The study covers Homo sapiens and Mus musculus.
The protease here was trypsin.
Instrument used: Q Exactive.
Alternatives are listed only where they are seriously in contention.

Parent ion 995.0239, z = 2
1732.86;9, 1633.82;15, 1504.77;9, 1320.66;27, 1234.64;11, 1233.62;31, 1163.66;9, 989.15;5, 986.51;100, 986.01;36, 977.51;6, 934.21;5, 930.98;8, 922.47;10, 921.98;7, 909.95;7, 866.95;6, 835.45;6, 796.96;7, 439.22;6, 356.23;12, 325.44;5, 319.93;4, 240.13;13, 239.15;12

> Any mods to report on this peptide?
No.

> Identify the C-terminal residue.
Lysine (K).

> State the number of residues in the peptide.
17 residues in total.

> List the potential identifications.
  QKVEALSPGDRQQIYEK, probability 99%

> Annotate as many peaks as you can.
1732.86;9 y15, 1633.82;15 y14, 1504.77;9 y13, 1320.66;27 y11, 1234.64;11 ?, 1233.62;31 y10, 1163.66;9 ?, 989.15;5 ?, 986.51;100 precursor-NH3²⁺, 986.01;36 precursor-H2O²⁺, 977.51;6 ?, 934.21;5 ?, 930.98;8 y16²⁺, 922.47;10 y16-NH3²⁺, 921.98;7 b16²⁺, 909.95;7 ?, 866.95;6 y15²⁺, 835.45;6 b8-H2O, 796.96;7 ?, 439.22;6 y3, 356.23;12 b3, 325.44;5 ?, 319.93;4 ?, 240.13;13 b2-NH3, 239.15;12 b2-H2O

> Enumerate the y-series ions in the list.
y3, y10, y11, y13, y14, y15 and y16.